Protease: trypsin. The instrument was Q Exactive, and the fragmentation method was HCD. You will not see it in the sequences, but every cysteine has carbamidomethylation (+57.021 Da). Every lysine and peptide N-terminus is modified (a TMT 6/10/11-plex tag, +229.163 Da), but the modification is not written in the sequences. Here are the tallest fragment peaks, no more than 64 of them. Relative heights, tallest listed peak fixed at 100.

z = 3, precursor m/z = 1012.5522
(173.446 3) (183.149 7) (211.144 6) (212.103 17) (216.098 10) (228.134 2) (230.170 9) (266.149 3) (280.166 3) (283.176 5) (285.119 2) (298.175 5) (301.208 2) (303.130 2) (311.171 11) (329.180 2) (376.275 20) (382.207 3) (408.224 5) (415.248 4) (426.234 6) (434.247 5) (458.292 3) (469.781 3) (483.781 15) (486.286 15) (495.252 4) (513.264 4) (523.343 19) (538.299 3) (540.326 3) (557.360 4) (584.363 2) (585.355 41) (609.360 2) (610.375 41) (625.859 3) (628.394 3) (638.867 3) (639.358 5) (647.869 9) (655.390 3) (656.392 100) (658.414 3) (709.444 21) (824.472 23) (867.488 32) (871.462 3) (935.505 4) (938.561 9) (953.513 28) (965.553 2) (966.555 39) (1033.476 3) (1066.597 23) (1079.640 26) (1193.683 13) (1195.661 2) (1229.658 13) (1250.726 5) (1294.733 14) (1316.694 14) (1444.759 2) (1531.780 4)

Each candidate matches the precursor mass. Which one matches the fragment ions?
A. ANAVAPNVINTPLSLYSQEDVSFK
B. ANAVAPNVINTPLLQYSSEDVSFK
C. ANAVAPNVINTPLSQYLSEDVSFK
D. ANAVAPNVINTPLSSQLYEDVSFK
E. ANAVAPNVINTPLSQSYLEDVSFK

(E)

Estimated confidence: 99%
Fragment annotation:
- b5, 656.392
- y3, 610.375
- b4, 585.355
- b8, 966.555
- b7, 867.488
- y6, 953.513
- b9, 1079.640
- y5, 824.472
- y7, 1066.597
- y4, 709.444
- y1, 376.275
- y2, 523.343
- internal PN, 212.103
- b3, 486.286
- b11, 1294.733
- y9, 1316.694
- y8, 1229.658
- b10, 1193.683
- internal PNV, 311.171
- internal NT, 216.098
- whole tag, 230.170
- a8, 938.561
- internal PL-CO, 183.149
- internal INTP, 426.234
- internal PL, 211.144
- internal PLS, 298.175
- y11, 1531.780
- b2, 415.248
- internal PLSQS, 513.264
- y6-H2O, 935.505
- a4, 557.360
- internal PLS-H2O, 280.166
- y13 2+, 871.462
- a5, 628.394
- internal PNVIN, 538.299
- a3, 458.292
- internal VAPN, 382.207
- internal INT, 329.180
- y10, 1444.759
- internal IN, 228.134
- internal SQS, 303.130
- internal SQS-H2O, 285.119
- b1, 301.208